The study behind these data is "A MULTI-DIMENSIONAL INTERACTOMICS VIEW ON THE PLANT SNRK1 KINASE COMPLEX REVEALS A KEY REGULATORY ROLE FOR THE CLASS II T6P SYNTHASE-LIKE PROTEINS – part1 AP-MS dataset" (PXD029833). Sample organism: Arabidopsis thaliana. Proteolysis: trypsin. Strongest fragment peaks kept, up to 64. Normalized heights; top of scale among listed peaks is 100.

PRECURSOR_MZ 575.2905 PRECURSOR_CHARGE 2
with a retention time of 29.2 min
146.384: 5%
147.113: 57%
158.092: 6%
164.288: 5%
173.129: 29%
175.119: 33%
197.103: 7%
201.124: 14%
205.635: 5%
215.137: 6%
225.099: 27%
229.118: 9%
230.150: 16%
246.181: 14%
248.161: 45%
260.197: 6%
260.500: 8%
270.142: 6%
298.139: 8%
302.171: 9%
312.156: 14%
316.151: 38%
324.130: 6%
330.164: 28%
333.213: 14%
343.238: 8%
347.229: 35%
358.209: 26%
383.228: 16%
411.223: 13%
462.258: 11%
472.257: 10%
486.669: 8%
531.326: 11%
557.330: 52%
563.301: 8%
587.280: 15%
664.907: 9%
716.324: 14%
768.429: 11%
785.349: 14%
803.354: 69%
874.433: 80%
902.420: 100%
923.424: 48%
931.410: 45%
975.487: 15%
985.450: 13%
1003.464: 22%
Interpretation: DSLRDESVTK
Chance of being right: 0.99
Mods: none
Elemental formula: C46H80N14O20
Monoisotopic mass: 1148.5673 Da
Mass error: -0.8 ppm
Share of listed intensity explained: 55%
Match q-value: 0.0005
Observed mass: 1148.566 Da
Peaks accounted for:
  147.11 y1
  173.13 internal-SL-CO
  201.12 internal-SL
  230.15 y2-H2O
  248.16 y2
  298.14 b3-H2O
  316.15 b3
  347.23 y3
  472.26 b4
  563.30 y5
  587.28 b5
  716.32 b6
  785.35 b7-H2O
  803.35 b7
  874.43 a8
  902.42 b8
  985.45 b9-H2O
  1003.46 b9